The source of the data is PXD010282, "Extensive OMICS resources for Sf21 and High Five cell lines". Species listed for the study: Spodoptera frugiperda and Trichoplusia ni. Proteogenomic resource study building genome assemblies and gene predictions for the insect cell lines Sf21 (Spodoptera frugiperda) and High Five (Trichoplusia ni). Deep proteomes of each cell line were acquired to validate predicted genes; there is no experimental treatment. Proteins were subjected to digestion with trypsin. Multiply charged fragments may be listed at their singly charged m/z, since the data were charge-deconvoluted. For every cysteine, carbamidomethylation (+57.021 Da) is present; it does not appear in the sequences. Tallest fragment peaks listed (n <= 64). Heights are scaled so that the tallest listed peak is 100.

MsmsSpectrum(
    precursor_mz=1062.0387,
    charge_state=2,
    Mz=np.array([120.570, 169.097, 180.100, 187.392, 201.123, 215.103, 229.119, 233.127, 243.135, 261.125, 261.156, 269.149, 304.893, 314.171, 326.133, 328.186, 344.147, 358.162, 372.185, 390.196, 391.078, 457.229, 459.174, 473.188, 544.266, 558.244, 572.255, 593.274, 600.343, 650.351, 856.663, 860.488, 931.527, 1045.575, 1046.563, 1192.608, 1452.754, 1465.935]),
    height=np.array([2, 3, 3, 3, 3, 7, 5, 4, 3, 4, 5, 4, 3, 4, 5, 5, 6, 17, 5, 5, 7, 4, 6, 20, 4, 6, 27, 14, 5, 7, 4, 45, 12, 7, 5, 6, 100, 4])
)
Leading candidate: VDIEDVPYFNAPIFLENK
Estimated confidence: near certain
PTMs: none; Calculated monoisotopic mass: 2122.0623 Da; Precursor mass error: +0.3 ppm; Neutral mass: 2122.063 Da; Order taken from the database: V1-D2, P7-F9, P12-I13, F14-L15, N17-K18
Fragment annotation:
ion	m/z
AP internal	169.097
DI-CO internal	201.123
b2	215.103
DI internal	229.119
PY-CO internal	233.127
IE internal	243.135
PY internal	261.125
y2	261.156
EDV-H2O internal	326.133
b3	328.186
EDV internal	344.147
DIE internal	358.162
y3-H2O	372.185
y3	390.196
b4	457.229
DIED internal	473.188
a5	544.266
b5	572.255
PYFNA internal	593.274
PIFLE internal	600.343
y5	650.351
y7	860.488
y8	931.527
y9	1045.575
y12	1452.754